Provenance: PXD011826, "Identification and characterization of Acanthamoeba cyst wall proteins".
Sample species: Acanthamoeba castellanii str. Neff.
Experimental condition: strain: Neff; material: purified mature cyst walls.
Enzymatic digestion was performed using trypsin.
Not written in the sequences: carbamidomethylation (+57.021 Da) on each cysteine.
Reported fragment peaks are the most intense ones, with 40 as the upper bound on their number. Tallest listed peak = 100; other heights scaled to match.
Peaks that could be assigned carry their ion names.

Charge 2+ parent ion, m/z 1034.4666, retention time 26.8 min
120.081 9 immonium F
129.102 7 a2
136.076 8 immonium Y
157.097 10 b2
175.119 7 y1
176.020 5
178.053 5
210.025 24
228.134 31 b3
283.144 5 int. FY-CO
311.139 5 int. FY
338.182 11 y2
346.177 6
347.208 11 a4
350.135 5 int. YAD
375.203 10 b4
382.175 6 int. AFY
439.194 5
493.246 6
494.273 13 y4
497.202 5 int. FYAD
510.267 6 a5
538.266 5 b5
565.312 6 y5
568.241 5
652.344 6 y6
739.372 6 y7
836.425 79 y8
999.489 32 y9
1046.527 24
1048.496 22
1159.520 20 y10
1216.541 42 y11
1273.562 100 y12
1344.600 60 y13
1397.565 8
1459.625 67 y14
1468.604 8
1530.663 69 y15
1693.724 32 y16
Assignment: GVAFYADAGGCYPSSAGVYR (almost certain)
Theoretical neutral mass: 2066.9156 Da; Precursor mass error: +1.5 ppm; Intensity explained: 85%; Cleavages seen: 17 of 19; From protein: Uncharacterized protein (ACA1_074730, L8HHH3); Position in protein: 59-78; Neutral mass: 2066.919 Da; Specificity: one end was not made by the enzyme; Stretches of unproven order: G1-V2, G17-V18